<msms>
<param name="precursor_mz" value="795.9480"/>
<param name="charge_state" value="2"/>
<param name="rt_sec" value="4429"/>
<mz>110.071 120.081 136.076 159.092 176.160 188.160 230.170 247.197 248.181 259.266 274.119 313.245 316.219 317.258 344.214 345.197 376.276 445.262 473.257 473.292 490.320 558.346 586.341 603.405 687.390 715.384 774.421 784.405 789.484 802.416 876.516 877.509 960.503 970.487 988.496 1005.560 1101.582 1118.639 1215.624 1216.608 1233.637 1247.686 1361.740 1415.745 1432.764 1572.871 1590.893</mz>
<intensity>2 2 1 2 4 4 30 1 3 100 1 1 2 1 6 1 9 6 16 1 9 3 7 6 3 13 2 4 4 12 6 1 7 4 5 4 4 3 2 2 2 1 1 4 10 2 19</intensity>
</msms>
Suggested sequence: (tmt)-NELESWLNK(tmt) [almost certain]
PTMs: a TMT 6/10/11-plex tag on the N-terminus and a TMT 6/10/11-plex tag on K9
Formula: C66[13C]8H117N15[15N]2O21
Monoisotopic mass: 1589.8819 Da
Precursor error: -0.3 ppm
Explained intensity: 57%
Protein's organism: Bacillus subtilis
Residues the ladder does not order: none
What each peak is: 376.276 [y1] | 490.320 [y2] | 603.405 [y3] | 789.484 [y4] | 876.516 [y5] | 1005.560 [y6] | 1118.639 [y7] | 1247.686 [y8] | 344.214 [b1] | 473.257 [b2] | 586.341 [b3] | 715.384 [b4] | 802.416 [b5] | 988.496 [b6] | 1101.582 [b7] | 1215.624 [b8] | 473.292 [y2-NH3] | 784.405 [b5-H2O] | 970.487 [b6-H2O] | 316.219 [a1] | 445.262 [a2] | 558.346 [a3] | 687.390 [a4] | 774.421 [a5] | 960.503 [a6] | 1590.893 [prec] | 159.092 [imm(W)] | 230.170 [whole tag]

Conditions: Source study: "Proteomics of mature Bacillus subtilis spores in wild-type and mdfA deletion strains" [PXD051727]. Biological source: Bacillus subtilis PY79. Sample conditions: strain: PY79; material: mature spores; extract: high pH reversed-phase peptide fraction; fraction: 5. Proteins were digested with trypsin. Instrument | Orbitrap Fusion.